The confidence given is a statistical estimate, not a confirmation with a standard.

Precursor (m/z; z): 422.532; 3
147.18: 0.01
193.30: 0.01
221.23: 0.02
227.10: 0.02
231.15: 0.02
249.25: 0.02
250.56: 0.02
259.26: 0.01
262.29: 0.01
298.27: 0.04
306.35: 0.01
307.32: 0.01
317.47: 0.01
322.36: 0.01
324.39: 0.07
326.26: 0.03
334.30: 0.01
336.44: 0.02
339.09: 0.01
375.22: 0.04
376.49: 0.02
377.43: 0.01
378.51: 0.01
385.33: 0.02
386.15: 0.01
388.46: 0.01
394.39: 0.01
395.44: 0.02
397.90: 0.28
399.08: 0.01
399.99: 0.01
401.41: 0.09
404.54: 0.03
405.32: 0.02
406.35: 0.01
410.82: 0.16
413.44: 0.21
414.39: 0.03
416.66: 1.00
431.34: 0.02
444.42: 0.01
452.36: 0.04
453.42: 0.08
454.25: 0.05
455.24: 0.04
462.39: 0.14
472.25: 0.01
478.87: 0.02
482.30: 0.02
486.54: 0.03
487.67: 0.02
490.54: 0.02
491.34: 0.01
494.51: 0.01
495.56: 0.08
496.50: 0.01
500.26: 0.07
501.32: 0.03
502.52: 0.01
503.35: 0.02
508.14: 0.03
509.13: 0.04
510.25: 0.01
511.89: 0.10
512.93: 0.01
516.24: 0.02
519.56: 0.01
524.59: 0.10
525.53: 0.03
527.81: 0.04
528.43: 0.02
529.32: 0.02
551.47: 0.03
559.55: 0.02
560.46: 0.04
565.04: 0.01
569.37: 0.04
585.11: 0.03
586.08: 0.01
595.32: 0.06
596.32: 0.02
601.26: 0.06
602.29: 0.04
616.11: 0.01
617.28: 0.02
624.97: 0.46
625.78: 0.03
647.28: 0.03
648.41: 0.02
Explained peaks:
mz,ion
416.66,parent-H2O^3
397.90,y6^2
462.39,y7^2
511.89,y8^2
500.26,y4
324.39,y5^2
569.37,y9^2
501.32,y4 isotope
647.28,y5
Leading candidate: QDVEFFDTHK
Estimated probability: 0.99
Calculated mass: 1264.5724 Da
Bonds covered: 6 of 9
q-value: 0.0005
Precursor neutral mass: 1264.574 Da

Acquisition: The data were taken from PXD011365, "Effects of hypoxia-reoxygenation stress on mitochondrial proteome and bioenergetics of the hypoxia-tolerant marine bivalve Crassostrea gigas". The sample comes from Magallana gigas. Sample conditions: material: gill mitochondria; extract: phosphoprotein-enriched mitochondrial proteins. Proteolysis was carried out with trypsin. Fragmented using CID. Fragment masses are of low resolution, good to about 0.5 m/z.